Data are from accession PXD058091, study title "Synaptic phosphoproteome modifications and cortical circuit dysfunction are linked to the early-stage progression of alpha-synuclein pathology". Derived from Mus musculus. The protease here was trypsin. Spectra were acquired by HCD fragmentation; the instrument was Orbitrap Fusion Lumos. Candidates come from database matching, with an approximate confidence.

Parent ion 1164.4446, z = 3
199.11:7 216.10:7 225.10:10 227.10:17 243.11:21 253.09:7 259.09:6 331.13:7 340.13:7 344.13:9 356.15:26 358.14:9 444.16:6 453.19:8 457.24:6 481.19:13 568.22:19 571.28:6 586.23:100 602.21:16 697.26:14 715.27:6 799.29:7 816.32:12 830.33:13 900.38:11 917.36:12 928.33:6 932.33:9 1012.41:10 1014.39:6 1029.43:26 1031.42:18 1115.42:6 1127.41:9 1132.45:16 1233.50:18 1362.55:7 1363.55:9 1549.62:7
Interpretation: AQKENS(+79.97)MEEPEEMDSQDAETTNTTEPMDHS
Probability correct: 90%
Formula: C133H208N37O65PS3
Theoretical neutral mass: 3490.3008 Da
Mass error: +3.2 ppm
Bond coverage: 13 of 29
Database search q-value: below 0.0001
Species: Mus musculus
Measured neutral mass: 3490.312 Da
Residues the ladder does not order: A1-E4, S6-E9, P10-A18, P26-M27, H29-S30
Peak labels:
* 199.11 = internal-EP-CO
* 216.10 = internal-SQ
* 225.10 = y2-H2O+
* 227.10 = internal-EP
* 243.11 = y2+
* 253.09 = internal-DH
* 259.09 = internal-EE
* 331.13 = internal-DSQ
* 340.13 = y3-H2O+
* 344.13 = internal-PMD
* 356.15 = internal-EEP
* 358.14 = y3+
* 457.24 = b4+
* 481.19 = internal-PMDH
* 568.22 = y5-H2O+
* 571.28 = b5+
* 586.23 = y5+
* 602.21 = internal-PEEMD
* 697.26 = y6-H2O+
* 715.27 = y6+
* 816.32 = y7+
* 830.33 = y15-NH3++
* 900.38 = b8-H3PO4+
* 917.36 = y8+
* 1014.39 = y9-NH3+
* 1029.43 = b9-H3PO4+
* 1031.42 = y9+
* 1115.42 = y10-NH3+
* 1127.41 = b9+
* 1132.45 = y10+
* 1233.50 = y11+
* 1362.55 = y12+
* 1363.55 = y12+ isotope